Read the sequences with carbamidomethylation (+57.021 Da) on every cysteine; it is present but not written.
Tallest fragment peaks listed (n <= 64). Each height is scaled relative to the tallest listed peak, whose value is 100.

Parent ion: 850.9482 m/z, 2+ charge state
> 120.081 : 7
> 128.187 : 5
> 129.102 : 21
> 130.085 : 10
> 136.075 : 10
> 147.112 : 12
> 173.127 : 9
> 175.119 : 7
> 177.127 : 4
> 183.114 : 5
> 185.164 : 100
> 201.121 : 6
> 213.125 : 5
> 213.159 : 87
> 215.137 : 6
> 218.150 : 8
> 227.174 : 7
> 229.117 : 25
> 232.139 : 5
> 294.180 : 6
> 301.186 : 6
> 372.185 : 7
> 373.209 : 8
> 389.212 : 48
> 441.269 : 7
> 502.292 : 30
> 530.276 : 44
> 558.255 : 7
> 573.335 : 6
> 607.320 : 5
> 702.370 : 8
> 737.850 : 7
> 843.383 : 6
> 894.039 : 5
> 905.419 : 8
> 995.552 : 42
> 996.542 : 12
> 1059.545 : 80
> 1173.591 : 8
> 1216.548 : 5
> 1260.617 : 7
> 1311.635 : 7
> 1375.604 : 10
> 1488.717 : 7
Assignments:
147.112,y1 +K
218.150,y2 +A
389.212,y4 +GN
502.292,y5 +I
573.335,y6 +A
702.370,y7 +E
1059.545,y10 +PLM(ox)
530.276,y10 2+
1173.591,y11 +N
1260.617,y12 +S
1488.717,y14 +LD
213.159,b2 +VI
441.269,b4 +LD
129.102,y1-H2O
130.085,y1-NH3
201.121,y2-NH3
372.185,y4-NH3
995.552,y10-CH4SO
185.164,a2
227.174,int(IL)
229.117,int(LD)
558.255,int(PLM(ox)EA)
Sequences that fit:
#1 VILDSNPLM(ox)EAIGNAK (confidence 99%)
Chemical formula: C73H125N19O25S | Calculated mass: 1699.8815 Da | Protein match: Myosin-K heavy chain (myoK, Q9XXV8) | Taxon: Dictyostelium discoideum | Order taken from the database: V1-I2, L3-D4, P7-M9, G13-N14

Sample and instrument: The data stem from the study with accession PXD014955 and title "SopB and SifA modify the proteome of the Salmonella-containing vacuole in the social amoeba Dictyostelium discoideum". Species in the dataset: Dictyostelium discoideum and Salmonella enterica subsp. enterica serovar Typhimurium str. 14028S. Proteolysis was carried out with trypsin. Note that the data were acquired on Q Exactive with HCD fragmentation.